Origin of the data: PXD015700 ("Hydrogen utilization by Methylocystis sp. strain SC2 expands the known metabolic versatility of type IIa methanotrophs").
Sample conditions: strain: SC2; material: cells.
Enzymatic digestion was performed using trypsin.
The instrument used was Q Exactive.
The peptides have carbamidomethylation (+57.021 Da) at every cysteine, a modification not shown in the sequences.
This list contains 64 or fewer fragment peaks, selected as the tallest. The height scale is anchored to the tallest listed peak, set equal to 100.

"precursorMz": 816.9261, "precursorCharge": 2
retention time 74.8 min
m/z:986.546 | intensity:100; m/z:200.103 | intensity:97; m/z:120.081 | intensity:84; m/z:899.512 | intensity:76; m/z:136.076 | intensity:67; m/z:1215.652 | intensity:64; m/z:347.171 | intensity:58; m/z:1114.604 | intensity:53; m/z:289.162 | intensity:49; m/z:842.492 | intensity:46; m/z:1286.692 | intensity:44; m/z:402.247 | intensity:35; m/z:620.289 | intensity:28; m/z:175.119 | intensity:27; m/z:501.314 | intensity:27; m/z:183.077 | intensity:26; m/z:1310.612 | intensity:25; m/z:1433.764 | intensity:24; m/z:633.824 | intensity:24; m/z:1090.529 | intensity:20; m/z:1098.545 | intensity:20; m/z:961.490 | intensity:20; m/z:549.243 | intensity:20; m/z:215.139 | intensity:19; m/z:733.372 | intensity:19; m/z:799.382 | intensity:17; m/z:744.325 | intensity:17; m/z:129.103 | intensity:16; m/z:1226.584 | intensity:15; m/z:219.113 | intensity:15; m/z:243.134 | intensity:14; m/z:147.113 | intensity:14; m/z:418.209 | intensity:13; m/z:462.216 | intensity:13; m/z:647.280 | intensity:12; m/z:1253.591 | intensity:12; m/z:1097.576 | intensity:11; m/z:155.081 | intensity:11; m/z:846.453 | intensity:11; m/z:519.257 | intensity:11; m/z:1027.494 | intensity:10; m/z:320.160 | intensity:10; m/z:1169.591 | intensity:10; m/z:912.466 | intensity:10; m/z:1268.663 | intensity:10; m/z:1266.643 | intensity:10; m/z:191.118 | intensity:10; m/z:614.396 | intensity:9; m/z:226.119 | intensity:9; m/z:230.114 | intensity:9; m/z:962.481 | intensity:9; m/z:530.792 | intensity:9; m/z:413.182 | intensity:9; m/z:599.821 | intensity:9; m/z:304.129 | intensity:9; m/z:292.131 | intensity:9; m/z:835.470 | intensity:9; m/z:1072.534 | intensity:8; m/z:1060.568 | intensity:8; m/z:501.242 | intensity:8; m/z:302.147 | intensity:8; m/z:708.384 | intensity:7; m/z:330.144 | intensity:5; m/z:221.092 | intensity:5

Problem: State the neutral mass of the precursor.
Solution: 1631.838 Da, i.e. (m/z − 1.00728) × 2.

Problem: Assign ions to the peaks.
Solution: 120.081 imm F, 155.081 int. GP, 175.119 y(1), 183.077 b(2)-17, 191.118 int. FA-28, 200.103 b(2), 219.113 int. FA, 230.114 int. TQ, 289.162 y(3), 320.160 int. FAT, 330.144 b(3)-17, 347.171 b(3), 402.247 y(4), 418.209 b(4), 501.242 b(5)-18, 501.314 y(5), 519.257 b(5), 599.821 y(12)-17^2, 614.396 y(6), 842.492 y(8), 899.512 y(9), 986.546 y(10), 1097.576 y(11)-17, 1114.604 y(11), 1215.652 y(12), 1286.692 y(13), 1433.764 y(14)

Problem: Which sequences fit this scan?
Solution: AQFATQSGPMLVIGGR (confidence 99%)